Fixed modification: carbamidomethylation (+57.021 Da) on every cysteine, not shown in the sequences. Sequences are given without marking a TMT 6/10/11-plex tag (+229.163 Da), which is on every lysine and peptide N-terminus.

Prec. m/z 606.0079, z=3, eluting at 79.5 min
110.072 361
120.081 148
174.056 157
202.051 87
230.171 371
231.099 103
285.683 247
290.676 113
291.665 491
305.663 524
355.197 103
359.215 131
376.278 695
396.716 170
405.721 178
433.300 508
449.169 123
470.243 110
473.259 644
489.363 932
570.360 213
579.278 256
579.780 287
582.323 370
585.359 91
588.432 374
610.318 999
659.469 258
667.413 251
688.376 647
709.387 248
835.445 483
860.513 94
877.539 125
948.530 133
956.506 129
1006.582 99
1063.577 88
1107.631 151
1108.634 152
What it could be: {"ENHVTEW(+31.99)AVLK": "high, 90%"}
Precursor error: +4.7 ppm; Explained intensity: 67%; Cleavages seen: 10 of 10; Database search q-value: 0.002; From protein: Ribonuclease J (rnj, B8FQY7); Residues: 515-525; Protein's organism: Desulfitobacterium hafniense; Observed mass: 1815.002 Da; Residues the ladder does not order: none
Ion assignments: 110.072 immonium H; 230.171 intact tag; 231.099 internal TE; 305.663 b3²⁺; 355.197 b4²⁺; 359.215 b1; 376.278 y1; 396.716 b5-H2O²⁺; 405.721 b5²⁺; 449.169 internal TEW(+31.99); 470.243 b6²⁺; 473.259 b2; 489.363 y2; 579.278 b7²⁺; 579.780 b7²⁺ isotope; 582.323 a3; 588.432 y3; 610.318 b3; 659.469 y4; 709.387 b4; 860.513 y5-NH3; 877.539 y5; 1006.582 y6; 1107.631 y7; 1108.634 y7 isotope

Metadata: Sampled organism(s): Desulfitobacterium hafniense DCB-2. Recorded for this sample: strain: DCB-2; material: cells; extract: OFF-Gel peptide fraction; fraction: 05. Enzyme: trypsin. Tandem mass spectra were obtained on Orbitrap Fusion Lumos by means of HCD fragmentation.